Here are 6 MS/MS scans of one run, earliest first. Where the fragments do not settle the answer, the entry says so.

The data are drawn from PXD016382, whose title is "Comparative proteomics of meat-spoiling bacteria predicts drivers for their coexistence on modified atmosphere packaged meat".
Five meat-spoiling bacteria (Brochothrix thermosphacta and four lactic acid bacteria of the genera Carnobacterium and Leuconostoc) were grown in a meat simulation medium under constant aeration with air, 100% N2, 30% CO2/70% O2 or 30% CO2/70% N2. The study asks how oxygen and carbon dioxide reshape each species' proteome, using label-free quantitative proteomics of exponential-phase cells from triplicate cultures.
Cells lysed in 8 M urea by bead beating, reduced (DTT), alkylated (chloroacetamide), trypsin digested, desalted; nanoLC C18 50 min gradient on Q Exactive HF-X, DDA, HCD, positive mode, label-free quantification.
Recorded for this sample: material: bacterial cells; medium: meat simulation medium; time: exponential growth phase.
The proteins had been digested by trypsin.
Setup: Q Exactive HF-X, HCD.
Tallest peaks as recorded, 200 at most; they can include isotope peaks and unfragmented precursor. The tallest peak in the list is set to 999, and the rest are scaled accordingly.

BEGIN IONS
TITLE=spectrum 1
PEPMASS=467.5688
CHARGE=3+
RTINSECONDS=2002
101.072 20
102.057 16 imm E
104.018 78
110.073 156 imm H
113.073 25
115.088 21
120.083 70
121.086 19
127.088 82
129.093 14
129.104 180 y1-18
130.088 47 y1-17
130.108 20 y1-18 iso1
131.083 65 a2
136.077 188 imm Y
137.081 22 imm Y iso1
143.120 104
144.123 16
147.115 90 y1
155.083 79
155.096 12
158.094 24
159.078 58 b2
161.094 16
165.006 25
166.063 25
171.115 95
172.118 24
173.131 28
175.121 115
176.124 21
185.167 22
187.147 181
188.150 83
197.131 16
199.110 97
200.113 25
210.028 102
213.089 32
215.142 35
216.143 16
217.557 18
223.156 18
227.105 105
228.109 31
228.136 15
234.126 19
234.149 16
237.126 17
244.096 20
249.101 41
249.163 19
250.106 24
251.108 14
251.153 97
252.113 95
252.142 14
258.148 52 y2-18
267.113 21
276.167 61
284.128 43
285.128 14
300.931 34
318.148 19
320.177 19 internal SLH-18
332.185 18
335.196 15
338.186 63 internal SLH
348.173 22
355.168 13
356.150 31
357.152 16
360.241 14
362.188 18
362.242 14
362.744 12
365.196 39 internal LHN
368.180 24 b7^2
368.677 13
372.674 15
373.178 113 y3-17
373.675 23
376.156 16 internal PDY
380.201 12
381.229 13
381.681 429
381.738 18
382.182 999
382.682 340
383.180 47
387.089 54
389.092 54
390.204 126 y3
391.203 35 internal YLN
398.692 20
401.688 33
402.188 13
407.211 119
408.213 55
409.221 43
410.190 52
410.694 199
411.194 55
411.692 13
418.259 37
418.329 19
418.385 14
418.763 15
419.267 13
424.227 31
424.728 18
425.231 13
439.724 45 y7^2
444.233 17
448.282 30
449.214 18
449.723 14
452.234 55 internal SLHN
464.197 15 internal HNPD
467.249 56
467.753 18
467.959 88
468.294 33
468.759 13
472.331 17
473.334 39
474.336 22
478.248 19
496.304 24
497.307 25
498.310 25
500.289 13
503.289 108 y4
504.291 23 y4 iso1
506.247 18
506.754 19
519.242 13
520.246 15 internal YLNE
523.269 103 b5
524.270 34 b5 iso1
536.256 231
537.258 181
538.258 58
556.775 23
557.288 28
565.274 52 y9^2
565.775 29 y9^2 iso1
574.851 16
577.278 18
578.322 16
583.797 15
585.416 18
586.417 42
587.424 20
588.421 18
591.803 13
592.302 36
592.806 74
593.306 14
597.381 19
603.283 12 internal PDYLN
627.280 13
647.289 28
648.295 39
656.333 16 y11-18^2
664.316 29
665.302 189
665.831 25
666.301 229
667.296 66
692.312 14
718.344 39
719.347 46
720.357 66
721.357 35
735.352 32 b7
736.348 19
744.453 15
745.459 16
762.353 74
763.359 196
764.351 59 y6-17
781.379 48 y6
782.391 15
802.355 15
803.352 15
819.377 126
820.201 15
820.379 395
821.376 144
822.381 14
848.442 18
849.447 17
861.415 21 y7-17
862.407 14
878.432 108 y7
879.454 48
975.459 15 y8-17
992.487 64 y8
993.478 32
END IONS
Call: ASLHNPDYLNEK
Match probability: 90%
Explained intensity: 20% | Order not shown by the fragments: A1-S2, N10-E11
Apparently also in the isolation window: LGPEEMTR [z=2] - 171.115: b2; 175.121: y1; 407.211: y3; 536.256: y4; 665.302: y5; 762.353: y6; 819.377: y7

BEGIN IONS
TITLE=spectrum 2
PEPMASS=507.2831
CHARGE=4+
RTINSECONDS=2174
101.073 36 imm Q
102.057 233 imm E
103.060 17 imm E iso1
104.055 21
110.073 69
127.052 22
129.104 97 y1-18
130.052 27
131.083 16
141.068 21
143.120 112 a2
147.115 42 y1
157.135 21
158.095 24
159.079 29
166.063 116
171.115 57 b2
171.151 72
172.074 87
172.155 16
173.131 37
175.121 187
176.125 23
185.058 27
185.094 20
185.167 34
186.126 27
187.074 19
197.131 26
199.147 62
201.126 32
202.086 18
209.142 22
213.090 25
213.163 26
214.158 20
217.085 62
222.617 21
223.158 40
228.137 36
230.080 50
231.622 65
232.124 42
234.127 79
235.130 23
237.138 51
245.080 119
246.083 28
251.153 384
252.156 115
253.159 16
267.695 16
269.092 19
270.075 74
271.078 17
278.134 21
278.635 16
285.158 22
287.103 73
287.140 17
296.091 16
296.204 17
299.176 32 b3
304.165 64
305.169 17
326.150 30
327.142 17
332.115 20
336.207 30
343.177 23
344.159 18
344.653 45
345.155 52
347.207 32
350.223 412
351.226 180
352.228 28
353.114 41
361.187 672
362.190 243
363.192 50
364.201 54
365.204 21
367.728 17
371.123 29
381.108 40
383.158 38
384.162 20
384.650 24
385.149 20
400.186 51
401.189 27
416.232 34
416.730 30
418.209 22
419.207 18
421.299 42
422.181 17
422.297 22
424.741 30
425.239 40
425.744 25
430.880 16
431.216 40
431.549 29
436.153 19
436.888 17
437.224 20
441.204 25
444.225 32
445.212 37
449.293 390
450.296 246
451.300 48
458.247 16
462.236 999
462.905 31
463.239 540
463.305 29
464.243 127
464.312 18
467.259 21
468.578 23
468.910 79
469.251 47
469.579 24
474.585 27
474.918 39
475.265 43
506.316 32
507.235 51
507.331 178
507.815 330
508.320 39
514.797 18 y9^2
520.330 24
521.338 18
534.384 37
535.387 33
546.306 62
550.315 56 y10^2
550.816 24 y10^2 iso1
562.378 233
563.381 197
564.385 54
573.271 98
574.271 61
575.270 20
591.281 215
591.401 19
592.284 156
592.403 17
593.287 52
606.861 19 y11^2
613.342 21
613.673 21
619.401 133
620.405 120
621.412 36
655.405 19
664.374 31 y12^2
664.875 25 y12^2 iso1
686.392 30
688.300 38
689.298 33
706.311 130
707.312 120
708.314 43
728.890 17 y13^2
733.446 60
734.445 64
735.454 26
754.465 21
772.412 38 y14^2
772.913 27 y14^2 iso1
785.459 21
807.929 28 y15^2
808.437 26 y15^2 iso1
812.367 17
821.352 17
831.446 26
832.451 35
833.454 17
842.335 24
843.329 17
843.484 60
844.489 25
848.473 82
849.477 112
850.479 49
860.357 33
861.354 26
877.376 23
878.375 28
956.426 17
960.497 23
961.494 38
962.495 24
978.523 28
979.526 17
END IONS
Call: AVQLASEDLAGKPDNIKEK
Match probability: 90%
Explained intensity: 7% | Order not shown by the fragments: A1-V2, G11-E18

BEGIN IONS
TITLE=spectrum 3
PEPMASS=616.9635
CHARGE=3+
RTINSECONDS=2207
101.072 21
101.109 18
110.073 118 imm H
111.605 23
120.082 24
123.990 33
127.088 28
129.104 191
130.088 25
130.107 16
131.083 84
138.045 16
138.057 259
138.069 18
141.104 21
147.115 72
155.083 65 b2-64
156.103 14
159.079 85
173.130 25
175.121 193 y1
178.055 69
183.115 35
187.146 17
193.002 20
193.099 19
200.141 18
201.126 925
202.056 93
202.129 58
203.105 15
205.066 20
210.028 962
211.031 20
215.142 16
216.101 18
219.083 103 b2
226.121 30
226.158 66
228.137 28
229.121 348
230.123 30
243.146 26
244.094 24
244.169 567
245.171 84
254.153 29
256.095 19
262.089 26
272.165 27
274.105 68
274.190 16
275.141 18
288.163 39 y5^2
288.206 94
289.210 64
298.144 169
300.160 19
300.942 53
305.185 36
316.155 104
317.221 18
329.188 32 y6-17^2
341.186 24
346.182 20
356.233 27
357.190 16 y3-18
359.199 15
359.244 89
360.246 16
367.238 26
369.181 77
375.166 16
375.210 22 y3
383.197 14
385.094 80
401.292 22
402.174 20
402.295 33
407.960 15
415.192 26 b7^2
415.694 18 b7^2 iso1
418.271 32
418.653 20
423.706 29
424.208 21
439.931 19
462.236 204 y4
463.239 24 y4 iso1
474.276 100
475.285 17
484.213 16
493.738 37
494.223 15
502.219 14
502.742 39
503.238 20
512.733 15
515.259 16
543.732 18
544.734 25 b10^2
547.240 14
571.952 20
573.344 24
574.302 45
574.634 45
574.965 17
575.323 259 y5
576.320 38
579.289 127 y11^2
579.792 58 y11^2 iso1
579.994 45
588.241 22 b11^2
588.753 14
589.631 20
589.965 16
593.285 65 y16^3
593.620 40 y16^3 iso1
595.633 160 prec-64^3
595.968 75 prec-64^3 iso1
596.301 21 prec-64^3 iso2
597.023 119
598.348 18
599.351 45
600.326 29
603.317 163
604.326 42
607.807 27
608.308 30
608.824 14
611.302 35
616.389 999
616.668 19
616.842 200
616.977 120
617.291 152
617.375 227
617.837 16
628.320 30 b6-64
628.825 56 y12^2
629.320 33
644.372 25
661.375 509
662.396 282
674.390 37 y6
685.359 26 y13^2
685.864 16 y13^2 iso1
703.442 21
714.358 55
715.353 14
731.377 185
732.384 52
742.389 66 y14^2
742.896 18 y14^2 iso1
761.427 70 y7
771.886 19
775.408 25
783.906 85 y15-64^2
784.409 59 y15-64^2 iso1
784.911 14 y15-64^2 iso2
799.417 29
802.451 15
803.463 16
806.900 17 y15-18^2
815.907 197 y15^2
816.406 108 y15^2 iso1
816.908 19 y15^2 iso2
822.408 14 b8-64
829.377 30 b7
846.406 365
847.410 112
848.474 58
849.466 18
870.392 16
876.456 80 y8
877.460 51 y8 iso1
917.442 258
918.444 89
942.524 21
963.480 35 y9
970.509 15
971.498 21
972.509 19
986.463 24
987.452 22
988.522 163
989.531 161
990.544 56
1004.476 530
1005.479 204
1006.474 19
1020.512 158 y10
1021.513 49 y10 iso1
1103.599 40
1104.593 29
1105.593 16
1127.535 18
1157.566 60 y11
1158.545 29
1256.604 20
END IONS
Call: AM[Oxidation]M[Oxidation]NIVHGSDSVLSAER
Match probability: 99%
Explained intensity: 20% | Order not shown by the fragments: A15-E16
Apparently also in the isolation window: DLSADQEDAIR [z=2] - 229.121: b2; 288.206: y2; 316.155: b3; 359.244: y3; 474.276: y4; 502.219: b5; 603.317: y5; 731.377: y6; 846.406: y7; 917.442: y8; 1004.476: y9

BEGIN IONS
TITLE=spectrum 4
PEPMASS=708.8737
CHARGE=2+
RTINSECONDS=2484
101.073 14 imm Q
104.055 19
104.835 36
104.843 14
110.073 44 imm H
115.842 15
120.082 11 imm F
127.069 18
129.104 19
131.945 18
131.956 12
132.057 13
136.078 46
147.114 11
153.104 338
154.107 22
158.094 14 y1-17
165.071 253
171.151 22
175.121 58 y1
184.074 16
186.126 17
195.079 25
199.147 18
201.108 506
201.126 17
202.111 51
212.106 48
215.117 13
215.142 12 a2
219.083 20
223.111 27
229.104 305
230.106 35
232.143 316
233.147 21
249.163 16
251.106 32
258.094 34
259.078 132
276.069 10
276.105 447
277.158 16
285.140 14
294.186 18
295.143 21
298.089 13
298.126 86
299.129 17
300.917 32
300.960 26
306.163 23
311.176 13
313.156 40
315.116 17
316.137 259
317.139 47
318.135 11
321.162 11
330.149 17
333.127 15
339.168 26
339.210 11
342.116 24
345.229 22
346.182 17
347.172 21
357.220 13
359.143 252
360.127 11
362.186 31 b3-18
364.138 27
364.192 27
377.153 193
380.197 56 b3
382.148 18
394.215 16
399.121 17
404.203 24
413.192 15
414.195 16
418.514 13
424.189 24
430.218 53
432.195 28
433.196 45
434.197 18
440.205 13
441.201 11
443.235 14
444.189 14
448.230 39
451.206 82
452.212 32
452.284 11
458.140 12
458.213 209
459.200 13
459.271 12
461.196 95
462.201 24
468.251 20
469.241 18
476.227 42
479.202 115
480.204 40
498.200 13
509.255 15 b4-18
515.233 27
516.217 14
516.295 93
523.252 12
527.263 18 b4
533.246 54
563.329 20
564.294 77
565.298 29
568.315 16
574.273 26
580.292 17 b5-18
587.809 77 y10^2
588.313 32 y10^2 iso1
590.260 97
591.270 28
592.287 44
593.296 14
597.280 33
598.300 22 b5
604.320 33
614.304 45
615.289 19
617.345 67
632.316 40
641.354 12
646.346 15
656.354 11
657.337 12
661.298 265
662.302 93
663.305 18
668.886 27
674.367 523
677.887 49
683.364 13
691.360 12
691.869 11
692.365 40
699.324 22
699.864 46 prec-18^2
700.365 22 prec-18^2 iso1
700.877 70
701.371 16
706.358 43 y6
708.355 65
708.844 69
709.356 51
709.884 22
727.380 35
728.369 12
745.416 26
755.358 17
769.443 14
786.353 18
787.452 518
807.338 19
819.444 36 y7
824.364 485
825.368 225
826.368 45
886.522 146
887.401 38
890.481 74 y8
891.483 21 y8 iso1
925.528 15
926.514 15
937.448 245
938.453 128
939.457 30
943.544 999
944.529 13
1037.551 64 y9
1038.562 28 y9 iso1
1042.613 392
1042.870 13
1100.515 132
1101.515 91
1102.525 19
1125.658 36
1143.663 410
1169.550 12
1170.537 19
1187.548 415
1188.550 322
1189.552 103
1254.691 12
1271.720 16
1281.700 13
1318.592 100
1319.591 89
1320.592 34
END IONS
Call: EIHFALSQTTNR
Match probability: 45%
Not ruled out: other (confidence 55%)

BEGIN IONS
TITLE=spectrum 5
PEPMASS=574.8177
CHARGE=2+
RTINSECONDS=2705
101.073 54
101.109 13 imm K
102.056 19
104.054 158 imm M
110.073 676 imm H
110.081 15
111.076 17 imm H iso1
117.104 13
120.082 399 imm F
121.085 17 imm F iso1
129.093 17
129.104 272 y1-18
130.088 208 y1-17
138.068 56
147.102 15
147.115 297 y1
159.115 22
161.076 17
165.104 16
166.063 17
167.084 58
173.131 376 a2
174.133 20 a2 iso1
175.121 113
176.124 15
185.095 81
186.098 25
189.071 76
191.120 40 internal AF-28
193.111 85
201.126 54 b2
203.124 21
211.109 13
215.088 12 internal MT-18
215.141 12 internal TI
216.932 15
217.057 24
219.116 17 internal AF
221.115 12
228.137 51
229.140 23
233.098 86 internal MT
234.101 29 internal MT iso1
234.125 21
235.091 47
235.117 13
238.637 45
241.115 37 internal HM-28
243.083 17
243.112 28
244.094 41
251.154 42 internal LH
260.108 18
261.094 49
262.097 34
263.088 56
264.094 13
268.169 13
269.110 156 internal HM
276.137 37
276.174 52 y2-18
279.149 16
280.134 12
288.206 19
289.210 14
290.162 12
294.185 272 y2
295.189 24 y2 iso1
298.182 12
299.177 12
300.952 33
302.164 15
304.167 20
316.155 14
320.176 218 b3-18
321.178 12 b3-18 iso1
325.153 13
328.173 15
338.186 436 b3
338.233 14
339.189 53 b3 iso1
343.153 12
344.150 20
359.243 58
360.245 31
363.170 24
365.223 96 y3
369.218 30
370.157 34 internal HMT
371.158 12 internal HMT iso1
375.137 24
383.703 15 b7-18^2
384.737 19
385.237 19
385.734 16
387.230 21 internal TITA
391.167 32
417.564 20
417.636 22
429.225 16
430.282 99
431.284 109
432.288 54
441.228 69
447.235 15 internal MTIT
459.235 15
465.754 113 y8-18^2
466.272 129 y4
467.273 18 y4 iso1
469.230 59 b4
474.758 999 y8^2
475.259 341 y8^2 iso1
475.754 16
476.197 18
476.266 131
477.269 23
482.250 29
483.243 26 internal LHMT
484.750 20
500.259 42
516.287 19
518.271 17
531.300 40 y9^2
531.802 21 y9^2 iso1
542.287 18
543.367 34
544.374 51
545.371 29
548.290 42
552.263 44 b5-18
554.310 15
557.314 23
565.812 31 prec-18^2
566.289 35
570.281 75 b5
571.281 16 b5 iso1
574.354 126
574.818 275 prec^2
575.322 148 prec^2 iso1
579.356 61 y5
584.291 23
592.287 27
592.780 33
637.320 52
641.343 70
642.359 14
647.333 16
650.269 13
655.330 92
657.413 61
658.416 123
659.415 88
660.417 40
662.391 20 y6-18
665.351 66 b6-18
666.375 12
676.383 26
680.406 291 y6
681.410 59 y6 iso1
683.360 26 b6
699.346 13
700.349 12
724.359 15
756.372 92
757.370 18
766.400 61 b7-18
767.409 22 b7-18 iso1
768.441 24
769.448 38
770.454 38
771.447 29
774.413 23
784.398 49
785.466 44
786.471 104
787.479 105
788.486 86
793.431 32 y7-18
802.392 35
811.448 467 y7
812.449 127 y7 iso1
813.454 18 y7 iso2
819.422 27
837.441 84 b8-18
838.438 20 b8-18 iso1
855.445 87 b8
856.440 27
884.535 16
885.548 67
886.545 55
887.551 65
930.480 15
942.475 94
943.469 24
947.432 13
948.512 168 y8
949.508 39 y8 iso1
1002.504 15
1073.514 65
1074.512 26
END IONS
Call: SLHMTITAFK
Match probability: 99%
Explained intensity: 63% | Order not shown by the fragments: none
Apparently also in the isolation window: MGADFQMSVDSIHER [z=3] - 175.121: y1; 189.071: b2; 260.108: b3; 304.167: y2; 375.137: b4; 441.228: y3; 554.310: y4; 641.343: y5; 650.269: b6; 756.372: y6; 942.475: y8; 1073.514: y9

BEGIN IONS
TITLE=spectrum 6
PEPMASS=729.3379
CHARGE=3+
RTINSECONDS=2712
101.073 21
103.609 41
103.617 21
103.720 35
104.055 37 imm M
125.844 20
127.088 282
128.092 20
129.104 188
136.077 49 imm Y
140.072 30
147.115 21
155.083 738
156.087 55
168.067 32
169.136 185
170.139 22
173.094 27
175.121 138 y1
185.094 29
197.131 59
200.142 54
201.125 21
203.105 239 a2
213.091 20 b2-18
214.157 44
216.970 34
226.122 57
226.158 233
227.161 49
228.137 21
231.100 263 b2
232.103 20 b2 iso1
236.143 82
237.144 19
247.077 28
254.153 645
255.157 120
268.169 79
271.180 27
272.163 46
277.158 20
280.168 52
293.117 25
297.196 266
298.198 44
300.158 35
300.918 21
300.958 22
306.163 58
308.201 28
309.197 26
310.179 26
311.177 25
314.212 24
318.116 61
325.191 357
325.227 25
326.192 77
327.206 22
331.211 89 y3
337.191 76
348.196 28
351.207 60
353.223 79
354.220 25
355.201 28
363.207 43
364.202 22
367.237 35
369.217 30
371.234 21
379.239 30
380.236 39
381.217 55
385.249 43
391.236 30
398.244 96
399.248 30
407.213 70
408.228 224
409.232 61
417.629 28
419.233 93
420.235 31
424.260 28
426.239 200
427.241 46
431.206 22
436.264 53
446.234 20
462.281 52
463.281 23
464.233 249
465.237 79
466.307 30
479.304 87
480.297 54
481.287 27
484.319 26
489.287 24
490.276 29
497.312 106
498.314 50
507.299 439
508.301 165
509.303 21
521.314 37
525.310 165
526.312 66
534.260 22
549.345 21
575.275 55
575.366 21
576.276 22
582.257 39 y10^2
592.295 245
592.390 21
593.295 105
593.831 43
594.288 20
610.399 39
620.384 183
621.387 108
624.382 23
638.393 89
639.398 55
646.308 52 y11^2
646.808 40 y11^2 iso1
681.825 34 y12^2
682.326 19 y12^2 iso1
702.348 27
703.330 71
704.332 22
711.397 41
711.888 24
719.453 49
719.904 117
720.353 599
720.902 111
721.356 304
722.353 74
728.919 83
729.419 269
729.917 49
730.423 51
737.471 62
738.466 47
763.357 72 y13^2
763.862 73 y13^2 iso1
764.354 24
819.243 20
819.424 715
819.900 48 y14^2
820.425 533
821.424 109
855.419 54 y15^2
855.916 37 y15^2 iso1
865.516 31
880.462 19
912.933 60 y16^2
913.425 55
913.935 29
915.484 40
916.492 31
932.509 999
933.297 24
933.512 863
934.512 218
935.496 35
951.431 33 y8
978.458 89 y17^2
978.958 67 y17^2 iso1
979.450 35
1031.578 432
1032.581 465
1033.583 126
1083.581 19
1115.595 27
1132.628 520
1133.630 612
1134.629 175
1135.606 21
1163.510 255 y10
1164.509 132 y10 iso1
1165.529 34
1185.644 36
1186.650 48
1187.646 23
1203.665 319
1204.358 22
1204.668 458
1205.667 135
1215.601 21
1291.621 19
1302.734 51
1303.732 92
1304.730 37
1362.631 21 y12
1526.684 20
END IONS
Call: TEMDAIYAKPDFNDEDGVR
Match probability: 90%
Explained intensity: 10% | Order not shown by the fragments: T1-E2, P10-D11, F12-D16, G17-V18
Apparently also in the isolation window: GPVATVLVQQGTMR [z=2] - 155.083: b2; 254.153: b3; 306.163: y2; 325.191: b4; 407.213: y3; 426.239: b5; 464.233: y4; 525.310: b6; 592.295: y5; 638.393: b7; 720.353: y6; 819.424: y7; 932.509: y8; 1031.578: y9; 1132.628: y10; 1203.665: y11; 1302.734: y12